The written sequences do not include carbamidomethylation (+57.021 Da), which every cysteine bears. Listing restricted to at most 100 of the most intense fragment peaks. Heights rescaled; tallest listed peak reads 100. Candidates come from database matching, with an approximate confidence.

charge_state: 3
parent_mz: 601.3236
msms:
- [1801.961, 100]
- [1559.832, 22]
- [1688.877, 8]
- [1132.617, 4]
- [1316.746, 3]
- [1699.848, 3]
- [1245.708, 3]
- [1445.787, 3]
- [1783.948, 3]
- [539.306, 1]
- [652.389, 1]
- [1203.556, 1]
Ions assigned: 539.306 -> y4 | 652.389 -> y5 | 1132.617 -> y8 | 1245.708 -> y9 | 1316.746 -> y10 | 1445.787 -> y11 | 1559.832 -> y12 | 1688.877 -> y13 | 1801.961 -> precursor
Peptide matches:
- LENEALHK[+86.0368]EIHNLR | 85%
Modifications: hydroxyisobutyrylation on K8
Formula: C78H128N24O25
Error: +0.4 ppm
Cleavages seen: 8 of 13
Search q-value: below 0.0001
Protein match: Shootin-1 (Shtn1, Q8K2Q9)
Organism: Mus musculus
Neutral mass: 1800.949 Da
Residues whose order the peaks leave open: H7-E9, H11-R14

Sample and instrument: Sample: Mus musculus. Digested with trypsin. Instrument used: timsTOF Pro. Note that fragments of known charge are reported as if singly charged.